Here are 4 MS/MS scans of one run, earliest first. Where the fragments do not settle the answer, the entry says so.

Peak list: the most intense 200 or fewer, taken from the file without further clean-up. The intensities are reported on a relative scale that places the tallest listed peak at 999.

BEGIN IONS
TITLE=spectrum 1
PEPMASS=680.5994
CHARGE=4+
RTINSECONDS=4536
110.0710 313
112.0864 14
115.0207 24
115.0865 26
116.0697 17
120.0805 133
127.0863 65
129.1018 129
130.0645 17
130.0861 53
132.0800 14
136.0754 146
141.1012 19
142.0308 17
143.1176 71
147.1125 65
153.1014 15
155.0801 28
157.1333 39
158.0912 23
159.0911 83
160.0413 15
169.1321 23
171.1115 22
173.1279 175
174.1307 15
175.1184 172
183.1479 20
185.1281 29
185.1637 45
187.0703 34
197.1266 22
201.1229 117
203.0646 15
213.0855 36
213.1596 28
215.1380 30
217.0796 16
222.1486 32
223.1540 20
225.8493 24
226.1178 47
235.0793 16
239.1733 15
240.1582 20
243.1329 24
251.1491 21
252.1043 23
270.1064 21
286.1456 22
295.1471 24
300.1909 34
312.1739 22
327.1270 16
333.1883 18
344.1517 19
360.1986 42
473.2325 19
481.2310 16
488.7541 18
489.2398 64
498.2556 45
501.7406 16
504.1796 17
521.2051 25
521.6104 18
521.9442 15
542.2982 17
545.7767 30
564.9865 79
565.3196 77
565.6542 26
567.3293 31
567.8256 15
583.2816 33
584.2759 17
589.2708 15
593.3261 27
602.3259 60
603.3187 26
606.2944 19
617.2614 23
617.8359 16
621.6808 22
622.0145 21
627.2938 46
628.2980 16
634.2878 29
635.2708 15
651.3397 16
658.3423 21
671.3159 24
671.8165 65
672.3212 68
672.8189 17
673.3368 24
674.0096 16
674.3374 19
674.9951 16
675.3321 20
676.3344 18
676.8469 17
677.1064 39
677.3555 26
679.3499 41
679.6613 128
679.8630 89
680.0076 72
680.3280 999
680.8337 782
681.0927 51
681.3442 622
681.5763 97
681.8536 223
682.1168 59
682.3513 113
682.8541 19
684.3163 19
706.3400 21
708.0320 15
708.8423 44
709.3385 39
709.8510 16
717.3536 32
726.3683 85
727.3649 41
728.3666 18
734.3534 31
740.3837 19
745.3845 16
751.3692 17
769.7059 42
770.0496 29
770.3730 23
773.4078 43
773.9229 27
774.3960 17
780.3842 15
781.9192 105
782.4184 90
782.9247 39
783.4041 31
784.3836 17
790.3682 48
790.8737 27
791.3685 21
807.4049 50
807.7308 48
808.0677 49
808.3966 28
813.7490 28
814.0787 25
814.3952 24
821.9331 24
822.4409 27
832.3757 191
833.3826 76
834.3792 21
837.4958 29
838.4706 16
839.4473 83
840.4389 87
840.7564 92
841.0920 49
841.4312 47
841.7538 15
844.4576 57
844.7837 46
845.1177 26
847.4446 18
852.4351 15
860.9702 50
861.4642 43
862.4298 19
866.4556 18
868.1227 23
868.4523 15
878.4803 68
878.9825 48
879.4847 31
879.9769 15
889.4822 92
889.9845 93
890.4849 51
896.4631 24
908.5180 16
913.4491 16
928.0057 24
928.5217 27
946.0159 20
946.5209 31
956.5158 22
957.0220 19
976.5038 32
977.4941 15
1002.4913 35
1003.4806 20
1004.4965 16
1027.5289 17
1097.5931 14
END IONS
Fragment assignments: y1 +R (175.1184) | y2 +H (312.1739) | y3 +W (498.2556) | y4 +E (627.2938) | y5 +V (726.3683) | y6 +L (839.4473) | y7 +H (976.5038) | y7++ (488.7541) | y8++ +N (545.7767) | y11++ +GPD[+57.0215] (708.8423) | y12++ +Y (790.3682) | y18+++ (769.7059) | y19+++ +I (807.4049) | y20+++ +V (840.4389) | b2 +SL (201.1229) | b3 +V (300.1909) | y1-NH3 (158.0912) | y2-NH3 (295.1471) | y3-NH3 (481.2310) | y10-H2O++ (671.3159) | y10-NH3++ (671.8165) | a2 (173.1279) | internal-GPD[+57.0215] (327.1270) | internal-PD[+57.0215]NH (521.2051) | internal-PD[+57.0215]NHL (634.2878) | immonium H (110.0710) | immonium R-NH3 (112.0864) | immonium Y (136.0754) | immonium W (159.0911) | a2 isotope (174.1307) | y4 isotope (628.2980) | y10-NH3++ isotope (672.3212) | y10-NH3++ 2nd isotope (672.8189) | y11++ isotope (709.3385) | y5 isotope (727.3649) | y5 2nd isotope (728.3666) | y12++ isotope (790.8737) | y12++ 2nd isotope (791.3685)
Candidate: SLVIELDKELYGPD[+57.0215]NHLVEWHR
Conf.: 65%
Other candidates: SLVIELDKELYGPDNH[+57.0215]LVEWHR, 5%

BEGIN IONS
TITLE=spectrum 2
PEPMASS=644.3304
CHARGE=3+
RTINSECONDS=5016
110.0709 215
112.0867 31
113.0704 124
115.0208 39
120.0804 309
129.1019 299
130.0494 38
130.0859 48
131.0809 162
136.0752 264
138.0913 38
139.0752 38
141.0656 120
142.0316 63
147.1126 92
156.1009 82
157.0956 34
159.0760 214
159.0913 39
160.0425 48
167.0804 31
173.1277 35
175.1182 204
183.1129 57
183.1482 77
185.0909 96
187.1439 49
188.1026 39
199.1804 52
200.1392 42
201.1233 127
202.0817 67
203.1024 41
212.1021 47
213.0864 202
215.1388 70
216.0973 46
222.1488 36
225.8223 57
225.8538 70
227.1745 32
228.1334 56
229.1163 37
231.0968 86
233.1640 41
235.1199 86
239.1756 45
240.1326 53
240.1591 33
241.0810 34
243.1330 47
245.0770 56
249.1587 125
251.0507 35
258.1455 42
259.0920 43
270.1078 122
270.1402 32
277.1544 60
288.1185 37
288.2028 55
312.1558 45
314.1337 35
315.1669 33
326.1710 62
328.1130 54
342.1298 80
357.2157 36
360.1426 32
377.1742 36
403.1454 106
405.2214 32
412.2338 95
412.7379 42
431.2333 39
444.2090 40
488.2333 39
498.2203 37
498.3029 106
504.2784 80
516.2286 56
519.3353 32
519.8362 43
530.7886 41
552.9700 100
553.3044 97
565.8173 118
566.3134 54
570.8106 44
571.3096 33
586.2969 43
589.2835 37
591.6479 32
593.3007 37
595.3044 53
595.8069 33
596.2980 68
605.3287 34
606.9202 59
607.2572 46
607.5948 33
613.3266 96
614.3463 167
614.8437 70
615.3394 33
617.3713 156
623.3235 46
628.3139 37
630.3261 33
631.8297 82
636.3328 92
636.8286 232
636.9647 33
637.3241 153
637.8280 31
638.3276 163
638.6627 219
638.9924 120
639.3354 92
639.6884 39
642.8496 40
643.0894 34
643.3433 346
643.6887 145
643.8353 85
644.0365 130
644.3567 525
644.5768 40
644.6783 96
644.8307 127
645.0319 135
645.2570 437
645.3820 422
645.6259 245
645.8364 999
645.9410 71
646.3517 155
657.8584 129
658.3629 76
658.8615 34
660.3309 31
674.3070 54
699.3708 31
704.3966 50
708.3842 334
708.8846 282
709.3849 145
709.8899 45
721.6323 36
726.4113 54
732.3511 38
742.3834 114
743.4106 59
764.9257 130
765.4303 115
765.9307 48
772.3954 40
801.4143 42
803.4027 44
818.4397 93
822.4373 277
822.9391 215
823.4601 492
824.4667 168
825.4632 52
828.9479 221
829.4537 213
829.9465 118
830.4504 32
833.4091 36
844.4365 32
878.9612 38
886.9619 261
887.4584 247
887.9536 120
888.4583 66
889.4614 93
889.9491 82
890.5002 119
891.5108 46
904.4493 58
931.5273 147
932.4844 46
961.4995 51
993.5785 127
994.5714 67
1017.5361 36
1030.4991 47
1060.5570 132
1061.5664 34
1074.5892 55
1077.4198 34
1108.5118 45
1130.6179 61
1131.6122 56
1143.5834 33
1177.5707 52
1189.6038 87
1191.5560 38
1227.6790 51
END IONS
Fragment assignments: y1 +R (175.1182) | y4 +LLD[-18.0106] (498.3029) | y5 +D (613.3266) | y6 +L (726.4113) | y7 +P (823.4601) | y7++ (412.2338) | y9 +GI (993.5785) | y10 +H (1130.6179) | y10++ (565.8173) | y11 +P (1227.6790) | y11++ (614.3463) | y12++ +S (657.8584) | y13++ +T (708.3842) | y14++ +I (764.9257) | y15++ +D (822.4373) | y16++ +E (886.9619) | b2 +GT (159.0760) | b3 +E (288.1185) | b4 +D (403.1454) | b5 +I (516.2286) | b10++ (498.2203) | b11 +I (1108.5118) | y5-NH3 (596.2980) | y13-H2O++ (699.3708) | b2-H2O (141.0656) | b3-H2O (270.1078) | a2 (131.0809) | a5 (488.2333) | precursor-H2O+++ (638.3276) | precursor-NH3+++ (638.6627) | internal-SP-CO (157.0956) | internal-SP-H2O (167.0804) | internal-SP (185.0909) | internal-IT-CO (187.1439) | internal-LL-CO (199.1804) | internal-DI-CO (201.1233) | internal-TE-CO (203.1024) | internal-TE-H2O (213.0864) | internal-IT (215.1388) | internal-LL (227.1745) | internal-DI (229.1163) | internal-TE (231.0968) | internal-PH (235.1199) | internal-ED (245.0770) | internal-PLD (326.1710) | internal-PHGI (405.2214) | immonium H (110.0709) | immonium R-NH3 (112.0867) | y7++ isotope (412.7379) | y11++ isotope (614.8437) | precursor-NH3+++ isotope (638.9924) | y12++ isotope (658.3629) | y12++ 2nd isotope (658.8615) | y13++ isotope (708.8846) | y13++ 2nd isotope (709.3849) | y13++ 3rd isotope (709.8899) | y14++ isotope (765.4303) | y14++ 2nd isotope (765.9307) | y15++ isotope (822.9391) | y7 isotope (824.4667) | y7 2nd isotope (825.4632) | y16++ isotope (887.4584) | y16++ 2nd isotope (887.9536) | y16++ 3rd isotope (888.4583) | y10 isotope (1131.6122)
Candidate: GTEDITSPHGIPLDLLD[-18.0106]R
Conf.: 85%
Precursor error: -5.3 ppm
Order not shown by the fragments: G1-T2, L15-D17

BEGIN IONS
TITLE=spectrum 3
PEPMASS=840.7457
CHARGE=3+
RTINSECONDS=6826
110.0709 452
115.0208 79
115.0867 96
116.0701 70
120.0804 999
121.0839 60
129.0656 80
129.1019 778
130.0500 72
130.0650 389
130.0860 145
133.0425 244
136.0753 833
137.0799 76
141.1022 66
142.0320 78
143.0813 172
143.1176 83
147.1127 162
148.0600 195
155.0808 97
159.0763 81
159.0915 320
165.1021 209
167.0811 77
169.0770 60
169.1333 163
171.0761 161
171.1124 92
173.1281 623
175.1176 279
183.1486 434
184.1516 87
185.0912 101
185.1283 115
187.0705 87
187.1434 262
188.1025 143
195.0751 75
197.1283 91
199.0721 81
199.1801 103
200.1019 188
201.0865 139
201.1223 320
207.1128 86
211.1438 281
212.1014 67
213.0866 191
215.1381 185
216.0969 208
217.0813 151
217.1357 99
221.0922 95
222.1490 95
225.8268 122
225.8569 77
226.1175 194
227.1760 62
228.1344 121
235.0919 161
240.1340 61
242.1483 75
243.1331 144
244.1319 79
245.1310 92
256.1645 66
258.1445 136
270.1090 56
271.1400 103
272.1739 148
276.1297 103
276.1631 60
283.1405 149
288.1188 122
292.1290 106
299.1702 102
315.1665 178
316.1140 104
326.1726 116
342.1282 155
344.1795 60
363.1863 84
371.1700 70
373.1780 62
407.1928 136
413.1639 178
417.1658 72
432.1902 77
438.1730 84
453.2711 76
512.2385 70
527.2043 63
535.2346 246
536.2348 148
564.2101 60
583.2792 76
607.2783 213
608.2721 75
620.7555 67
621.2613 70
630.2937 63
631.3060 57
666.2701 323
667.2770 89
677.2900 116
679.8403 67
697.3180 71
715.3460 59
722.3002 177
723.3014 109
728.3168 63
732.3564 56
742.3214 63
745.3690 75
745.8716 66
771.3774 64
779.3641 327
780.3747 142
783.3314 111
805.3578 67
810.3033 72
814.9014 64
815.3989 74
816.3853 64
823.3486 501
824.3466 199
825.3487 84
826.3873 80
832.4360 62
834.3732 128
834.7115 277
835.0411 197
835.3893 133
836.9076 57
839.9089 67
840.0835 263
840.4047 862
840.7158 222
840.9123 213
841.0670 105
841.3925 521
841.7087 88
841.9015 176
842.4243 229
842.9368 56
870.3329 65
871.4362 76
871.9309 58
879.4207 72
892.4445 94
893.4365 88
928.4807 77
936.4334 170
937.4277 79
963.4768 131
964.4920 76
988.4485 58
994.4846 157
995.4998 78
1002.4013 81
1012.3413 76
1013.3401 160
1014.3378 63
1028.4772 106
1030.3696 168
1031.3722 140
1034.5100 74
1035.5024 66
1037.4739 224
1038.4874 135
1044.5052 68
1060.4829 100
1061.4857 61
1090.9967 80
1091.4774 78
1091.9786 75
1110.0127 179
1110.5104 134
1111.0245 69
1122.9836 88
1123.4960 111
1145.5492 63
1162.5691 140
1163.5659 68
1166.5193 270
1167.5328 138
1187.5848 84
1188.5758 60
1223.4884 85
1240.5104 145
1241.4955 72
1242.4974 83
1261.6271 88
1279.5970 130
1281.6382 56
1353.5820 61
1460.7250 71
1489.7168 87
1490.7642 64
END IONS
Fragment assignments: y1 +E (148.0600) | y2 +S (235.0919) | y3 +K (363.1863) | y5 +GD (535.2346) | y6 +M (666.2701) | y7 +L (779.3641) | y8 +I (892.4445) | y9 +A (963.4768) | y10 +A (1034.5100) | y11 +Q (1162.5691) | y12 +V (1261.6271) | y15 +GAA (1460.7250) | b2 +SI (201.1223) | b3 +N (315.1665) | b8 (826.3873) | b10 +AY (1060.4829) | y1-H2O (130.0500) | y2-H2O (217.0813) | y11-NH3 (1145.5492) | b9-H2O (879.4207) | a2 (173.1281) | internal-GAA (200.1019) | internal-AVA (242.1483) | internal-AAI (256.1645) | internal-QAA (271.1400) | internal-AYG (292.1290) | internal-AVQ (299.1702) | internal-DEA (316.1140) | internal-PDE (342.1282) | internal-PDEA (413.1639) | internal-MGDK (432.1902) | immonium Y (136.0753) | immonium Y isotope (137.0799) | y5 isotope (536.2348) | y6 isotope (667.2770) | y7 isotope (780.3747) | b10 isotope (1061.4857) | y11 isotope (1163.5659)
Candidate: SINPDEAVAYGAAVQAAILMGDKSE
Conf.: 99%
Precursor error: -2.4 ppm
Order not shown by the fragments: S1-I2, P4-V8, A9-Y10, G11-A13, G21-D22

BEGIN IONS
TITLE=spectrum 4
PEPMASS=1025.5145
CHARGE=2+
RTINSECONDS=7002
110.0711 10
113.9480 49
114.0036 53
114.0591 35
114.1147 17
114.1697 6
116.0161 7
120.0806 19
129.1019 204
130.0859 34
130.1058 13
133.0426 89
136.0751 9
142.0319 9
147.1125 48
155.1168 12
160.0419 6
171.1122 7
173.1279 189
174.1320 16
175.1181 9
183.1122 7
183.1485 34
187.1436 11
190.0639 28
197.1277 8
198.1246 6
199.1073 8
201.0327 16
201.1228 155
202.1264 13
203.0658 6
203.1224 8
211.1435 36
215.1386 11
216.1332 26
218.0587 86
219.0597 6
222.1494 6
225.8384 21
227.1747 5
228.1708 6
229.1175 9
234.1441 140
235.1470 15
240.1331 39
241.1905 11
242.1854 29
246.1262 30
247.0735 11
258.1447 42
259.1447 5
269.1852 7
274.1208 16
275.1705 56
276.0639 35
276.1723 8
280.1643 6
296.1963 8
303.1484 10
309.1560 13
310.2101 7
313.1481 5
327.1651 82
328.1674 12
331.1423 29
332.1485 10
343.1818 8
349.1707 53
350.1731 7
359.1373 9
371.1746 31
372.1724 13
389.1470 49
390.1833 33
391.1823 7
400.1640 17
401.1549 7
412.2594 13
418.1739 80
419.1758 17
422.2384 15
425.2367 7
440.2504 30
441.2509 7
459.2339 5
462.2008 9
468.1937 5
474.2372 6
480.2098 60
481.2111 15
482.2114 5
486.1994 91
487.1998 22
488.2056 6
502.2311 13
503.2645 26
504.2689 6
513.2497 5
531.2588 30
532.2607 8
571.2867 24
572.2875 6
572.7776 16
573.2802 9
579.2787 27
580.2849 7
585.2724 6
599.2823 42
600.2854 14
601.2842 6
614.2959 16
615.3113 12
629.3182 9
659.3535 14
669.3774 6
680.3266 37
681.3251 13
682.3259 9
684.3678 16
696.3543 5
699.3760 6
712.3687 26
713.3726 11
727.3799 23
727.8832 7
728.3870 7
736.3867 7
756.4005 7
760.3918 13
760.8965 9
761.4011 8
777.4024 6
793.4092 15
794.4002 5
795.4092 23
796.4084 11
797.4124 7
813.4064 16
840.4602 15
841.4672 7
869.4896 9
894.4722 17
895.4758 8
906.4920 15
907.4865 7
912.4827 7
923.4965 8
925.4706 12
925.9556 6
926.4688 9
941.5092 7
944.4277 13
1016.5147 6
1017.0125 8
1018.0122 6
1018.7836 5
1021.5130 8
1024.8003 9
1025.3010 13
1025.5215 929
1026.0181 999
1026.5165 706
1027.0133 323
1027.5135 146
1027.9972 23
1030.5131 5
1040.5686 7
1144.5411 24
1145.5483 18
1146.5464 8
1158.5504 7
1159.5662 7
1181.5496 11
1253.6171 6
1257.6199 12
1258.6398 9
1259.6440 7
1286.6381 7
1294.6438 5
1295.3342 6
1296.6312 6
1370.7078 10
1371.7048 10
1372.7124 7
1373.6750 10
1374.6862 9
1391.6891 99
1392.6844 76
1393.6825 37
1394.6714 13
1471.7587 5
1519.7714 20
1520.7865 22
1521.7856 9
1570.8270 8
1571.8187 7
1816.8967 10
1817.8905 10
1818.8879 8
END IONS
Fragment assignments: y1 +K (147.1125) | y2 +S (234.1441) | y3 +D (349.1707) | y4 +M (480.2098) | y5 +V (579.2787) | y6 +T (680.3266) | y7 +L (793.4092) | y8 +L (906.4920) | y9 +D (1021.5130) | y10 +C[+57.0215] (1181.5496) | y11 +L (1294.6438) | y12 +P (1391.6891) | y12++ (696.3543) | y13 +K (1519.7714) | y13++ (760.3918) | y16++ +GC[+57.0215]I (925.4706) | b2 +SL (201.1228) | b3 +G (258.1447) | b4 +C[+57.0215] (418.1739) | b5 +I (531.2588) | b6 +K (659.3535) | b7 +P (756.4005) | b8 +L (869.4896) | b10 +C[+57.0215]D (1144.5411) | b10++ (572.7776) | b11 +L (1257.6199) | b11++ (629.3182) | b12 +L (1370.7078) | b13 +T (1471.7587) | b13++ (736.3867) | b14 +V (1570.8270) | b16 +MD (1816.8967) | y1-H2O (129.1019) | y1-NH3 (130.0859) | y2-H2O (216.1332) | y4-H2O (462.2008) | y12-H2O (1373.6750) | b2-H2O (183.1122) | b3-H2O (240.1331) | b4-H2O (400.1640) | b5-H2O (513.2497) | b13-H2O++ (727.3799) | b14-NH3++ (777.4024) | a2 (173.1279) | a5 (503.2645) | precursor-H2O++ (1016.5147) | precursor++ (1025.5215) | internal-LG (171.1122) | internal-PL-CO (183.1485) | internal-LT-CO (187.1436) | internal-GC[+57.0215]-CO (190.0639) | internal-LT-H2O (197.1277) | internal-DS (203.0658) | internal-PL (211.1435) | internal-LT (215.1386) | internal-GC[+57.0215] (218.0587) | internal-LL (227.1747) | internal-DL (229.1175) | internal-IK (242.1854) | internal-C[+57.0215]I-CO (246.1262) | internal-MD (247.0735) | internal-C[+57.0215]I (274.1208) | internal-C[+57.0215]D (276.0639) | internal-LGC[+57.0215] (331.1423) | internal-PLC[+57.0215] (371.1746) | internal-LC[+57.0215]D (389.1470) | internal-GC[+57.0215]IK (459.2339) | internal-PLC[+57.0215]D (486.1994) | internal-LC[+57.0215]DL (502.2311) | internal-PLC[+57.0215]DL (599.2823) | internal-PLC[+57.0215]DLL (712.3687) | immonium C(cam) (133.0426) | y1-H2O isotope (130.1058) | a2 isotope (174.1320) | b2 isotope (202.1264) | internal-GC[+57.0215] isotope (219.0597) | y2 isotope (235.1470) | internal-LGC[+57.0215] isotope (332.1485) | y3 isotope (350.1731) | b4 isotope (419.1758) | y4 isotope (481.2111) | y4 2nd isotope (482.2114) | internal-PLC[+57.0215]D isotope (487.1998) | internal-PLC[+57.0215]D 2nd isotope (488.2056) | a5 isotope (504.2689) | b5 isotope (532.2607) | b10++ isotope (573.2802) | y5 isotope (580.2849) | internal-PLC[+57.0215]DL isotope (600.2854) | internal-PLC[+57.0215]DL 2nd isotope (601.2842) | y6 isotope (681.3251) | y6 2nd isotope (682.3259) | internal-PLC[+57.0215]DLL isotope (713.3726) | b13-H2O++ isotope (727.8832) | b13-H2O++ 2nd isotope (728.3870) | y13++ isotope (760.8965) | y13++ 2nd isotope (761.4011) | precursor-H2O++ isotope (1017.0125) | precursor++ isotope (1026.0181) | precursor++ 2nd isotope (1026.5165) | precursor++ 3rd isotope (1027.0133) | b10 isotope (1145.5483) | b10 2nd isotope (1146.5464) | b12 isotope (1371.7048) | b12 2nd isotope (1372.7124) | y12-H2O isotope (1374.6862) | y12 isotope (1392.6844) | y12 2nd isotope (1393.6825) | y13 isotope (1520.7865) | y13 2nd isotope (1521.7856) | b14 isotope (1571.8187) | b16 isotope (1817.8905) | b16 2nd isotope (1818.8879)
Candidate: SLGC[+57.0215]IKPLC[+57.0215]DLLTVMDSK
Conf.: 99%
Precursor error: -8.0 ppm
Order not shown by the fragments: S1-L2

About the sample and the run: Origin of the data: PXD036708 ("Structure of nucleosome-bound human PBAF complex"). Taxonomy: Homo sapiens. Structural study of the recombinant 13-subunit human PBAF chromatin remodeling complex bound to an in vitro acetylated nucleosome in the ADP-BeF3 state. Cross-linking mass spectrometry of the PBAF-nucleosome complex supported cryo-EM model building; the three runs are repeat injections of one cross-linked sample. The sample: strain: Expi293F; material: purified recombinant PBAF complex bound to acetylated nucleosome; treatment: DSS cross-linking with ADP-BeF3. Proteins were subjected to digestion with trypsin. Instrument = Q Exactive; fragmentation = HCD.